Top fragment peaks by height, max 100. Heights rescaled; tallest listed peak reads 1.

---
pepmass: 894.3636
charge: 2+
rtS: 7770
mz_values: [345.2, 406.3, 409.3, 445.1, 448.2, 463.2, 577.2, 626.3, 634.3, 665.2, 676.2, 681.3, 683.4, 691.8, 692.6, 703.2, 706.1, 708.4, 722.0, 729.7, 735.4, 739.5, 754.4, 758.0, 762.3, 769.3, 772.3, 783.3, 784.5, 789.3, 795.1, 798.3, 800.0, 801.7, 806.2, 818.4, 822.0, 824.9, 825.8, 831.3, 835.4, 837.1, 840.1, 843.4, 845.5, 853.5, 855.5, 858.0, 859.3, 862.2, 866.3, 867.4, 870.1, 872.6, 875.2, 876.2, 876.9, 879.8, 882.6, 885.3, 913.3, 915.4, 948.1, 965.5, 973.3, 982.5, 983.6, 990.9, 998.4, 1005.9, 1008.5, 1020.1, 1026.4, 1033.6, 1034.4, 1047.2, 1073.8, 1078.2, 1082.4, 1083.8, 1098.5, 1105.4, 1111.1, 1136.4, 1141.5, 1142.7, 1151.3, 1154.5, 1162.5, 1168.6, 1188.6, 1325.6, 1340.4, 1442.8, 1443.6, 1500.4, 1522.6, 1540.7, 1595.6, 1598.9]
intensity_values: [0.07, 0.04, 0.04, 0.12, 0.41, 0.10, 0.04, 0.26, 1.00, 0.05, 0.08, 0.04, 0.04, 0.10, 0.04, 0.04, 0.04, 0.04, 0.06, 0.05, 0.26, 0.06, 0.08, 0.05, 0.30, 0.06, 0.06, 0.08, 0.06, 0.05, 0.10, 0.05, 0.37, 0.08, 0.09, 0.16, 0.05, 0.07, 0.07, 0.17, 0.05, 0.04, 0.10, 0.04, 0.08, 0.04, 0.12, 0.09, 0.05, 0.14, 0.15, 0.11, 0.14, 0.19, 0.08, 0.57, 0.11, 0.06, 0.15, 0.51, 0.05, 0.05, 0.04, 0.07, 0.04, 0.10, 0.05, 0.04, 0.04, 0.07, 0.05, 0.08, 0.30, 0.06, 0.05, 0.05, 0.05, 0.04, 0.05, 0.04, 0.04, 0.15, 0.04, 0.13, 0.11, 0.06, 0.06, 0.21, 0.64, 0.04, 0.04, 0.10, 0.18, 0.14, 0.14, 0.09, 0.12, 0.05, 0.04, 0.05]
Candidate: [Acetyl]-M[Oxidation]ESGYGDDLQGEC[Carbamidomethyl]LR (0.99)
PTMs: acetylation on the N-terminus, oxidation on M1 and carbamidomethylation on C13 | Molecular formula: C71H110N20O30S2 | Intensity explained: 48% | Cleavages seen: 13 of 14 | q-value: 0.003 | Order not shown by the fragments: L14-R15
Ions assigned:
y(3)	448.2
y(4)	577.2
y(5)	634.3
y(6)	762.3
y(9)	1105.4
y(10)	1162.5
y(11)	1325.6
y(12)^2	691.8
y(13)^2	735.4
y(14)^2	800.0
b(4)	463.2
b(5)	626.3
b(7)	798.3
b(8)	913.3
b(9)	1026.4
b(10)	1154.5
b(12)	1340.4
b(13)	1500.4
y(8)-NH3	973.3
b(4)-H2O	445.1
b(6)-H2O	665.2
b(10)-H2O	1136.4
b(14)-H2O	1595.6
parent-H2O^2	885.3

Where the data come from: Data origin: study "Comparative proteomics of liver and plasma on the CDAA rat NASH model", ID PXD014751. Sample from Rattus norvegicus. The sample: strain: Han Wistar (RjHan:WI); time: 12 weeks on diet; diet: CDAA and CSAA animals mixed in one TMT plex. Protease: trypsin. Measured on Orbitrap Fusion Lumos (CID). MS2 resolution: low (0.5 m/z tolerance).